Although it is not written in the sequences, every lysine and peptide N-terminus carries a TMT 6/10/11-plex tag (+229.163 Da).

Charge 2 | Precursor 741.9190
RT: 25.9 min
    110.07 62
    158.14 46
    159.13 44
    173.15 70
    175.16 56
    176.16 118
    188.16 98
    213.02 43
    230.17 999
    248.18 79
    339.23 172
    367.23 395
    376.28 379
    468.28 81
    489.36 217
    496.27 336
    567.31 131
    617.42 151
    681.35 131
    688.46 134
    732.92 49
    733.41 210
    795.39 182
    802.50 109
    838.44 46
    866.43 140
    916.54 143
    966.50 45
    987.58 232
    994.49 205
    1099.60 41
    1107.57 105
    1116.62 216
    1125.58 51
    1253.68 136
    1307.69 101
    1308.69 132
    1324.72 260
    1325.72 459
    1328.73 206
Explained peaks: 110.07: imm(H) | 230.17: cleaved tag | 339.23: a1 | 367.23: b1 | 376.28: y1 | 468.28: a2 | 489.36: y2 | 496.27: b2 | 567.31: b3 | 617.42: y3 | 681.35: b4 | 688.46: y4 | 732.92: precursor-18(2+) | 733.41: precursor-17(2+) | 795.39: b5 | 802.50: y5 | 838.44: a6 | 866.43: b6 | 916.54: y6 | 966.50: a7 | 987.58: y7 | 994.49: b7 | 1099.60: y8-17 | 1107.57: b8 | 1116.62: y8
Ranked matches: {"HEANNAQLK": "very high"}
Modifications: only the fixed ones | Formula: C58[13C]8H109N17[15N]2O19 | Monoisotopic mass: 1481.8356 Da | Mass error: -8.2 ppm | Share of listed intensity explained: 72% | Backbone bonds with an ion: 8 of 8 | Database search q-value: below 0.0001 | Taxon: Equus caballus

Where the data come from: In terms of species, the sample is from Equus caballus. Recorded for this sample: strain: Warmblood; material: gluteus medius muscle; mixed groups: myofibrillar myopathy and control horses in one TMT10 set; extract: RIPA buffer protein extract, tryptic peptides. Protein digestion was performed with trypsin. The spectra were recorded on Q Exactive HF.